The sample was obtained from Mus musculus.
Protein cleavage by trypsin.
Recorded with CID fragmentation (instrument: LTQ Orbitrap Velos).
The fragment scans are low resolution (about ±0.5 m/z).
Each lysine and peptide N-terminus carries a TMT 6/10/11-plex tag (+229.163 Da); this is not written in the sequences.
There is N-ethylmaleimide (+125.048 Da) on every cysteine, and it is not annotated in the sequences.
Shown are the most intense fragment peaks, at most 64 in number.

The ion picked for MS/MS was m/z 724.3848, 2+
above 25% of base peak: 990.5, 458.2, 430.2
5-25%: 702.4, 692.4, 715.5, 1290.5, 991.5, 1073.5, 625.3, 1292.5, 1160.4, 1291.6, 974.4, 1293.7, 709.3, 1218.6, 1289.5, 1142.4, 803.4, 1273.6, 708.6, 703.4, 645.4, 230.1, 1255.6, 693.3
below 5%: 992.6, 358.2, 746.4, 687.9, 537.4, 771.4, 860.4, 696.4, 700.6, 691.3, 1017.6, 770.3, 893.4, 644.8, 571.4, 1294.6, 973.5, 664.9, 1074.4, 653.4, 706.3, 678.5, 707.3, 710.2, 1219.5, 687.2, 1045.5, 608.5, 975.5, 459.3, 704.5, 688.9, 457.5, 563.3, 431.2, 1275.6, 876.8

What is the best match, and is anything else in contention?
CPFTGNVSIR
Probability correct: 99%

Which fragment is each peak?
645.4	y6+
746.4	y7+ +T
893.4	y8+ +F
990.5	y9+ +P
458.2	b1+ +C
702.4	b3+ +PF
803.4	b4+ +T
860.4	b5+ +G
974.4	b6+ +N
1073.5	b7+ +V
1160.4	b8+ +S
1273.6	b9+ +I
358.2	y3-NH3+
973.5	y9-NH3+
1142.4	b8-H2O+
1255.6	b9-H2O+
430.2	a1+
1045.5	a7+
715.5	p-H2O++
459.3	b1+ 13C
703.4	b3+ 13C
975.5	b6+ 13C
991.5	y9+ 13C
1074.4	b7+ 13C

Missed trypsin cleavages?
Zero.

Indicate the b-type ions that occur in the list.
b1, b3, b4, b5, b6, b7, b8 and b9.

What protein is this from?
Small ribosomal subunit protein uS17 (Rps11, P62281), residues 60 to 69 (not unique: other genes encoding it, 1).

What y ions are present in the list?
y6, y7, y8 and y9.